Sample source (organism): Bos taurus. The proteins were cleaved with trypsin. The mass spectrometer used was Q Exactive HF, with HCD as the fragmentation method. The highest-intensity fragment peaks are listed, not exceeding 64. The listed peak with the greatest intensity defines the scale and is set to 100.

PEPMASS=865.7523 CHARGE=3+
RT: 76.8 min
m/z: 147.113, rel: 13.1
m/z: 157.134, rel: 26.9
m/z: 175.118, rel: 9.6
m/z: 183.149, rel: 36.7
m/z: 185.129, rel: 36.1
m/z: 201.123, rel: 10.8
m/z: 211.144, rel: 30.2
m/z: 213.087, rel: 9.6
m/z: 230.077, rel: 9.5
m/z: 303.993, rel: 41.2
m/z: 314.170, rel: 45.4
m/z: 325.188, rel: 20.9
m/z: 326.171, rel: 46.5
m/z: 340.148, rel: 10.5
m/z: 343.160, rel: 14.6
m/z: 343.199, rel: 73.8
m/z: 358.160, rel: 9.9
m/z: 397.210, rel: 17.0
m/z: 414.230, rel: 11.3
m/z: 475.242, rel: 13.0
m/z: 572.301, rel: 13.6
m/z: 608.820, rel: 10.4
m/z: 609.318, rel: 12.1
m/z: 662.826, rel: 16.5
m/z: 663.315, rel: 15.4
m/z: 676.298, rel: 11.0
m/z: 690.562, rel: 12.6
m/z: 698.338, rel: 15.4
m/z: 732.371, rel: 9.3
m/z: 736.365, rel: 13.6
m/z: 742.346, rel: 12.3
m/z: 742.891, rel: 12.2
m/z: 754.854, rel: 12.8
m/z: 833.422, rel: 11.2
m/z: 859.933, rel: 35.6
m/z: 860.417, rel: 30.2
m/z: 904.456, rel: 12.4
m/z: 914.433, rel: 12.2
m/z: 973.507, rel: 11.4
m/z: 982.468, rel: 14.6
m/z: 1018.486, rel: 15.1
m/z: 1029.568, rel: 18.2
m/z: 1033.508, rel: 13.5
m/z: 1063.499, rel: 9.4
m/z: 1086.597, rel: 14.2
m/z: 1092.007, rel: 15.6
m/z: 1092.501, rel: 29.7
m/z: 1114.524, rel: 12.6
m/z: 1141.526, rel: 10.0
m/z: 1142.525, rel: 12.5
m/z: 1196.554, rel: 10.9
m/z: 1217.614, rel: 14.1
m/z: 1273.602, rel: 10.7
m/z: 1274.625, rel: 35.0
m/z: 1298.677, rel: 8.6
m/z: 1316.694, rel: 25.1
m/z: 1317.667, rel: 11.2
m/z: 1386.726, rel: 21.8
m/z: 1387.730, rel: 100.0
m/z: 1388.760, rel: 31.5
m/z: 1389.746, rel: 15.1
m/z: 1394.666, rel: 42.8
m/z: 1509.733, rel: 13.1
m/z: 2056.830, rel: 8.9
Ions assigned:
a(2)+	157.13
y(1)+	175.12
b(2)+	185.13
b(3)+	314.17
int. PIN	325.19
int. DPI	326.17
y(3)+	475.24
y(6)+	732.37
y(13)++	754.85
y(7)+	833.42
y(15)++	859.93
y(8)+	904.46
y(9)+	1033.51
y(18)++	1063.50
y(19)++	1092.01
y(19)++ isotope	1092.50
y(20)++	1141.53
y(10)+	1196.55
y(12)+	1394.67
Possible peptides:
1) ALEVGYEDPINPTYEATSAVYHR | near certain, 99%
Formula: C116H171N29O39; Calculated mass: 2594.2289 Da; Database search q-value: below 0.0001; Observed mass: 2594.235 Da